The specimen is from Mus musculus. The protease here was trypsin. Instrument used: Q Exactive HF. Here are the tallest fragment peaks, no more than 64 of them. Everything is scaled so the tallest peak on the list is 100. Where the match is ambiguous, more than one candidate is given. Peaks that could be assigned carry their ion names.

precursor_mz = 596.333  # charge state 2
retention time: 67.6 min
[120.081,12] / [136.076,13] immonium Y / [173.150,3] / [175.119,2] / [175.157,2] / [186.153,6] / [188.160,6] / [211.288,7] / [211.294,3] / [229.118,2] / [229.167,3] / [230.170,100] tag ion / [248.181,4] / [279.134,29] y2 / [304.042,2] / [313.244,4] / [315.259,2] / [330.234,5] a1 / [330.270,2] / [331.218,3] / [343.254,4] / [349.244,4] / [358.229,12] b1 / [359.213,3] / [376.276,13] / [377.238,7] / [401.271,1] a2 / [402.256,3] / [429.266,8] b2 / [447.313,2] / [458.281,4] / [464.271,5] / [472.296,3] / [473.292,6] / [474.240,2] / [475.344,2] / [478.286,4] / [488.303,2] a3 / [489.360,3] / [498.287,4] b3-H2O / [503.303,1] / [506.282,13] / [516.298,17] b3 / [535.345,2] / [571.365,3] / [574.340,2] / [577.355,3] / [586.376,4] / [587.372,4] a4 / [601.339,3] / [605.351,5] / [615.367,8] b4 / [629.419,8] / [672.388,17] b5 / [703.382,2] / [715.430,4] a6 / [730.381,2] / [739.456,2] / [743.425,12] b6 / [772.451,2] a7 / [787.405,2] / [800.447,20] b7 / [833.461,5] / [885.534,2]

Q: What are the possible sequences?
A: {"(+229.16)-QASVGAGIPY": "99%"}

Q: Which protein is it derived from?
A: Acetyl-CoA acetyltransferase, cytosolic (Acat2, Q8CAY6), residues 72 to 81 (shared; other genes: 1).